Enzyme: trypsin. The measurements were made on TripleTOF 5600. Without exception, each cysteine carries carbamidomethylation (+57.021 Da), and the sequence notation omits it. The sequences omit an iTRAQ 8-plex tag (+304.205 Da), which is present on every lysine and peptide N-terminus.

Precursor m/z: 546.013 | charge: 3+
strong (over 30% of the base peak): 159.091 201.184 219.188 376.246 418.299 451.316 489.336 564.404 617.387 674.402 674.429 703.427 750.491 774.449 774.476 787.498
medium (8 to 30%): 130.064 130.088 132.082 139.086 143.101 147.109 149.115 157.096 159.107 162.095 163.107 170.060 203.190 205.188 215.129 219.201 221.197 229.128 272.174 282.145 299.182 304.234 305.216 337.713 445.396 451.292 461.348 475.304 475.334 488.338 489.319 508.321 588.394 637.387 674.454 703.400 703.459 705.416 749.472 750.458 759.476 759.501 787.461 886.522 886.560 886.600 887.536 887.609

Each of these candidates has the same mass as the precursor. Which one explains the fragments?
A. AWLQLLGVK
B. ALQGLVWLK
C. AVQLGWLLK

B, i.e. ALQGLVWLK. b and y ions matched: 2 for A, 9 for B and 3 for C.

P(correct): 0.99
Peak annotations: 159.091 immonium W; 376.246 b1; 451.316 y1; 461.348 a2; 489.336 b2; 564.404 y2; 617.387 b3; 674.402 b4; 750.491 y3; 759.501 a5; 787.498 b5; 886.560 b6